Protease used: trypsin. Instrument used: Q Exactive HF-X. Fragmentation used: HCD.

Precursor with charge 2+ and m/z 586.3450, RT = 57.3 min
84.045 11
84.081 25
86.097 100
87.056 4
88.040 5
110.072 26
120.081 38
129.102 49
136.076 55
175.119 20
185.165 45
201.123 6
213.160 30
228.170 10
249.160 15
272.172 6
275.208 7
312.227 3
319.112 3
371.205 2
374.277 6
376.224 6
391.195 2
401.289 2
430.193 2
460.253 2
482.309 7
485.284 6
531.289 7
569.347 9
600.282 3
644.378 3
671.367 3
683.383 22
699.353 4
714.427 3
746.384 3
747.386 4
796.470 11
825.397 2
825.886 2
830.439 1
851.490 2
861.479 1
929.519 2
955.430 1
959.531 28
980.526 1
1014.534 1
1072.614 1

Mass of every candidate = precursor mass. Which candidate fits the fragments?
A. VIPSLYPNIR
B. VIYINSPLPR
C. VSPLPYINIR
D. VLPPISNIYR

B (VIYINSPLPR). Matching the b and y ions to the spectrum gives 4 for A, 9 for B, 2 for C and 4 for D.

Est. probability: 99%
Fragment matches:
86.10 → immonium L/I
87.06 → immonium N
136.08 → immonium Y
175.12 → y1+
185.17 → a2+
213.16 → b2+
272.17 → y2+
376.22 → b3+
391.20 → internal YIN
482.31 → y4+
683.38 → y6+
796.47 → y7+
959.53 → y8+
1072.61 → y9+